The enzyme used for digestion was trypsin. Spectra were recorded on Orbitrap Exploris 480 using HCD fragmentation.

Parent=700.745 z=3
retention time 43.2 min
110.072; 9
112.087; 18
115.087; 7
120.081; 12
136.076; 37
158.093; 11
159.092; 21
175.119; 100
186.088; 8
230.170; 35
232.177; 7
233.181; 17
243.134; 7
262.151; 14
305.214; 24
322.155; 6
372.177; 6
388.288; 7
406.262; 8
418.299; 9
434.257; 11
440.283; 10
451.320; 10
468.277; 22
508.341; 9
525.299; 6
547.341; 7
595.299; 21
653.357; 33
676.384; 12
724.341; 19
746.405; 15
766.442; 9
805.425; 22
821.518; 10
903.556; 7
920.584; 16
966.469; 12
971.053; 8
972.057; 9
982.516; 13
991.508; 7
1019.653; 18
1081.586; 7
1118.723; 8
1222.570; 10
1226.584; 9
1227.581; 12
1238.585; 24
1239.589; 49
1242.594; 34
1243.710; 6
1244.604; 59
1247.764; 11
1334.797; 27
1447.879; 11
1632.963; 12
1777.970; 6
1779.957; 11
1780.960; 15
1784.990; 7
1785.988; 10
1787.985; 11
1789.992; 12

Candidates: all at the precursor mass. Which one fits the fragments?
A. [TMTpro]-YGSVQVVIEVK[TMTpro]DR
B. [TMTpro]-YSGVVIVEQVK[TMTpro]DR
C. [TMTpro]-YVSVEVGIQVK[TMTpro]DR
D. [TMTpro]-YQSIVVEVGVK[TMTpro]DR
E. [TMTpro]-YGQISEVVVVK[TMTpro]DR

Selected: E, [TMTpro]-YGQISEVVVVK[TMTpro]DR.

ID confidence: near certain
Peaks accounted for:
y1	175.119
y4	821.518
y5	920.584
y6	1019.653
y7	1118.723
y8	1247.764
y9	1334.797
y10	1447.879
y12	1632.963
b1	468.277
b2	525.299
b3	653.357
b4	766.442
b6	982.516
b7	1081.586
y1-NH3	158.093
y5-NH3	903.556
a1	440.283
Imm-R-NH3	112.087
Imm-Y	136.076
whole tag	305.214